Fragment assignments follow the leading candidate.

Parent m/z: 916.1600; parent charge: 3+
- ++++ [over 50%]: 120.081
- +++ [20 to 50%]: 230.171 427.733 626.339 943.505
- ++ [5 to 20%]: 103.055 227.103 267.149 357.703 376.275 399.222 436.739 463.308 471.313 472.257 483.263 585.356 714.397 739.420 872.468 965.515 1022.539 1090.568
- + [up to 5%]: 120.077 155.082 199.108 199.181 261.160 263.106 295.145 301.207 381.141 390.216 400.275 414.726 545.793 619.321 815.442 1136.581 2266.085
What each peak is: immonium F = 120.081, int(GP) = 155.082, int(PE-CO) = 199.108, int(PE) = 227.103, tag ion = 230.171, int(FL) = 261.160, int(FF-CO) = 267.149, int(FF) = 295.145, b1 = 301.207, y1 = 376.275, b2 = 400.275, y2 = 463.308, b3 = 471.313, y6²⁺ = 483.263, b4 = 585.356, y3 = 626.339, b5 = 714.397, y4 = 739.420, b6 = 815.442, b7 = 872.468, b8 = 943.505, y6 = 965.515, y7 = 1022.539, b9 = 1090.568, y8 = 1136.581
Top candidate: [+229.1629]-AVANETGAFFFLINGPEIM[+31.9898]SK[+229.1629], 0.90
Chemical formula: C120[13C]8H198N26[15N]2O36S
Intensity explained: 73%
Bond coverage: 16 of 20
Organism: Mus musculus
Neutral mass: 2745.458 Da

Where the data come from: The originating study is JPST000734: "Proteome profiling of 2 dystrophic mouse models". Sampled organism(s): Mus musculus. Experimental condition: strain: C57BL/6 background; material: tibialis anterior muscle; health: mixed: healthy and Duchenne muscular dystrophy models; time: 80 weeks of age; multiplexed genotypes: wild type, mdx, mdx52 (3 mice each); fraction: IEF fraction 51. The enzyme used for digestion was trypsin. Mass spectrometer: Q Exactive. Fragmentation method: HCD.